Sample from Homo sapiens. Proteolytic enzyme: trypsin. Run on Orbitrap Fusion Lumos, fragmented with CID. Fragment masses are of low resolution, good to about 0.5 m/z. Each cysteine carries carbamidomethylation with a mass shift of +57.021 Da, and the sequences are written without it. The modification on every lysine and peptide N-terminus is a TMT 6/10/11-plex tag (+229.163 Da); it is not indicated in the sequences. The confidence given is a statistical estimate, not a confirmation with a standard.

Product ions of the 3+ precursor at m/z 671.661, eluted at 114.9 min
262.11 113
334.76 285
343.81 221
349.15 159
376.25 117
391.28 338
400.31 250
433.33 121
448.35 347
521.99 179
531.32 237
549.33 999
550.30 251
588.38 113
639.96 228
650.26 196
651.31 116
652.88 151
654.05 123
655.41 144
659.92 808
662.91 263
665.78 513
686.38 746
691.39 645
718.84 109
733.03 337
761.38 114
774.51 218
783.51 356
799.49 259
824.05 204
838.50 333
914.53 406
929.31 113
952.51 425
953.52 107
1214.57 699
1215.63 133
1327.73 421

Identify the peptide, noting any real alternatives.
MNSEFNFDLHTVSSR
Est. probability: 99%

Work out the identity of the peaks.
y5: 549.33
y6: 686.38
b8: 1214.57
b4: 691.39
precursor-18^3: 665.78
b6: 952.51
b9: 1327.73
y8: 914.53
b11^2: 783.51
y4: 448.35
y7-18^2: 391.28
b10^2: 733.03
b5: 838.50
y7: 799.49
y7^2: 400.31
y9^2 or y5-18: 531.32
y6^2: 343.81
b11-18^2: 774.51
b12-18^2: 824.05
y3: 349.15
y11-18^2: 652.88
b9-18^2: 655.41
b8+i: 1215.63
y10^2: 588.38
y2: 262.11
b6+i: 953.52

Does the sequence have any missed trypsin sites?
Missed cleavages: none.

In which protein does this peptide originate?
Centrosome-associated protein ALMS1 (ALMS1, Q8TCU4), residues 3079 to 3093.

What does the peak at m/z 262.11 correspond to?
That's y2 at m/z 262.11, in other words the last 2 residues (SR), charge 1+.

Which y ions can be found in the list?
y2, y3, y4, y5, y6, y7, y8 and y10.